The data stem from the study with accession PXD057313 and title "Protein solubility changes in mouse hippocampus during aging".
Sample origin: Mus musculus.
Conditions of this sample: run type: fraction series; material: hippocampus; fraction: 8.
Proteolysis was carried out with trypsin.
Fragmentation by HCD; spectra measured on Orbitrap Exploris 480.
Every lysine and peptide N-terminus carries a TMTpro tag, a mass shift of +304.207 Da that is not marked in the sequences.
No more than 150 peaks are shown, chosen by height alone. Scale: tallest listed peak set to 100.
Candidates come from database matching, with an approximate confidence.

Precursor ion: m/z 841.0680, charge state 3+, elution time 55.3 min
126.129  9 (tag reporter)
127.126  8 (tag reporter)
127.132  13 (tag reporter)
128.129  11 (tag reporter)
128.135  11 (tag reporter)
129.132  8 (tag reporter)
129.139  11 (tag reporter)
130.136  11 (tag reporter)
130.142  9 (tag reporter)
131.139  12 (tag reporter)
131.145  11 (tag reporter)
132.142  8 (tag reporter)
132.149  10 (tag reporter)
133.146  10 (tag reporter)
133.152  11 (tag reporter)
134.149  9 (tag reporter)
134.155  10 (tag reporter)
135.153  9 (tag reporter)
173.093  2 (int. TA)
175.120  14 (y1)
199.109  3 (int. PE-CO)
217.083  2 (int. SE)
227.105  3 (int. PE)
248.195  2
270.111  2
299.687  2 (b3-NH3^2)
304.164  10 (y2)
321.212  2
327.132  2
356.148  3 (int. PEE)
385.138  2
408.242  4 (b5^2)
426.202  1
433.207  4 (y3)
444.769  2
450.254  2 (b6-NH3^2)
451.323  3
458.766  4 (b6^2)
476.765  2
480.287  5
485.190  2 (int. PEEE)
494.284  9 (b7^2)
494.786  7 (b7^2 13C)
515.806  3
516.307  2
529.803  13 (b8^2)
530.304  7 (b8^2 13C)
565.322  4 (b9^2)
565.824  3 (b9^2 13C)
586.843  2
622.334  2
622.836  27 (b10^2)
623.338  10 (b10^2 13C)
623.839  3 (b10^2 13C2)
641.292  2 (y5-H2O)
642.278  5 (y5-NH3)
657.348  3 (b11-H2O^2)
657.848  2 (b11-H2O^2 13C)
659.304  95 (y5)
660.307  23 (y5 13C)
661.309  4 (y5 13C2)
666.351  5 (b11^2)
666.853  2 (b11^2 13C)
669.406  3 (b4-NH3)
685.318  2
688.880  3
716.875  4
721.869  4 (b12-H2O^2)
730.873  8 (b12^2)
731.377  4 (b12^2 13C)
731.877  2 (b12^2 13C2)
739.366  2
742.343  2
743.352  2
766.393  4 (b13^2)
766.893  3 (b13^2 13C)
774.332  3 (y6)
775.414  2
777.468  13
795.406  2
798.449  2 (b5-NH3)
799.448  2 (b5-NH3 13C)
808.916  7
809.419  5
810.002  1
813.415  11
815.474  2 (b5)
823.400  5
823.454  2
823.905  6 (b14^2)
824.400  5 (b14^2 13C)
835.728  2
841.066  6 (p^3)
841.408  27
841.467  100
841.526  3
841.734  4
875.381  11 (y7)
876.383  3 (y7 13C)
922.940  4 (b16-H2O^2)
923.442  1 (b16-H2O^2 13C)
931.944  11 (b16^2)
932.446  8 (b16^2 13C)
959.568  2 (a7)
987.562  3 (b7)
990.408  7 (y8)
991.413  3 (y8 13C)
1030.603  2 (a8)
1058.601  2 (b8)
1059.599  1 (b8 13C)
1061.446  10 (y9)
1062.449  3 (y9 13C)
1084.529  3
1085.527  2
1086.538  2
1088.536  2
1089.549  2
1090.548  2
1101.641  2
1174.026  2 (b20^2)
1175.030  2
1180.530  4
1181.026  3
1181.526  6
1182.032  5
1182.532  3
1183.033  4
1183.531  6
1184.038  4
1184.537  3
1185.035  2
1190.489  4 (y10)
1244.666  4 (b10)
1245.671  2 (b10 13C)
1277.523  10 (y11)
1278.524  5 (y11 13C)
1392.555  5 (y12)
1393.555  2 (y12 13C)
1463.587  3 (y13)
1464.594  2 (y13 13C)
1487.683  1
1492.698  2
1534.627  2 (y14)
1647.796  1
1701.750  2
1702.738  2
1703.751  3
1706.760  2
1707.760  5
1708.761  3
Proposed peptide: RGPAETAAADSEADTDPEEER
Chance of being right: 0.99
Modifications: only the fixed ones
Error: +11.3 ppm
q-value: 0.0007
Protein match: F-box only protein 31 (Fbxo31, Q3TQF0)
Position in protein: 23-43
Observed mass: 2520.182 Da